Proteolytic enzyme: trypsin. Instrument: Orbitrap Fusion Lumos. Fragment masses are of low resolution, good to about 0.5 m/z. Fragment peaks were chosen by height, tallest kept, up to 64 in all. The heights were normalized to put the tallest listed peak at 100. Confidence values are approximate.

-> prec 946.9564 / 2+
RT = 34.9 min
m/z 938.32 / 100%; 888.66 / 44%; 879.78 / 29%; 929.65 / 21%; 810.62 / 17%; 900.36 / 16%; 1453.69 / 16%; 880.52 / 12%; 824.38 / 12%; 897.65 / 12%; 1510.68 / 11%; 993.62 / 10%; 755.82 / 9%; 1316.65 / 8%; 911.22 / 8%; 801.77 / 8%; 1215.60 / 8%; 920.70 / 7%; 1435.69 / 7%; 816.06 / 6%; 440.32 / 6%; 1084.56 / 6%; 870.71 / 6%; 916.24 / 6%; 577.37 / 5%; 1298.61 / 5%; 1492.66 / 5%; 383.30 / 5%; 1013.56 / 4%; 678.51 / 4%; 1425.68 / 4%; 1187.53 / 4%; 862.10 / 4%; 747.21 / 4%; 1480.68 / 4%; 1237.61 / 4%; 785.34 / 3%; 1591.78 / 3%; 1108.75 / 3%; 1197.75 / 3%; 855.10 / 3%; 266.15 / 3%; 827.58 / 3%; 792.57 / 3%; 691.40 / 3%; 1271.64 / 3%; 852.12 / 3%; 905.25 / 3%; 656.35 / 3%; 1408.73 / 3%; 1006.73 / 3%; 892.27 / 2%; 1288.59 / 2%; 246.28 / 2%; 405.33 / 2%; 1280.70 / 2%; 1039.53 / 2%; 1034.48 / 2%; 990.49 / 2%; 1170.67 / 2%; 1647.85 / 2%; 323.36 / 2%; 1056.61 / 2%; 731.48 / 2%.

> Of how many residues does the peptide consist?
17 amino acid residues.

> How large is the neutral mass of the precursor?
The neutral mass is 1891.898 Da, from (m/z − 1.00728) × 2.

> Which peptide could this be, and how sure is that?
QRQGGEEDIAMTHGHKV
Certainty: near certain
Also possible: none close

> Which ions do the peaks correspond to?
938.32: precursor-H2O 2+; 888.66: b16 2+; 900.36: b8; 1453.69: b13; 880.52: y8; 824.38: b15 2+; 1510.68: b14; 993.62: y9; 755.82: b14 2+; 1316.65: b12; 1215.60: b11; 1435.69: b13-H2O; 440.32: y4; 1084.56: b10; 577.37: y5; 1298.61: b12-H2O; 1492.66: b14-H2O; 383.30: y3; 1013.56: b9; 678.51: y6; 1425.68: a13; 1480.68: y14; 1237.61: y11; 785.34: b7; 1591.78: y15-NH3; 1108.75: y10; 656.35: b6; 246.28: y2; 1647.85: b15; 1056.61: a10

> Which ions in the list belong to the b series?
b6, b7, b8, b9, b10, b11, b12, b13, b14, b15 and b16.

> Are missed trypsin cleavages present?
2 altogether: after R2 and K16.

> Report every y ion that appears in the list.
y2, y3, y4, y5, y6, y8, y9, y10, y11 and y14.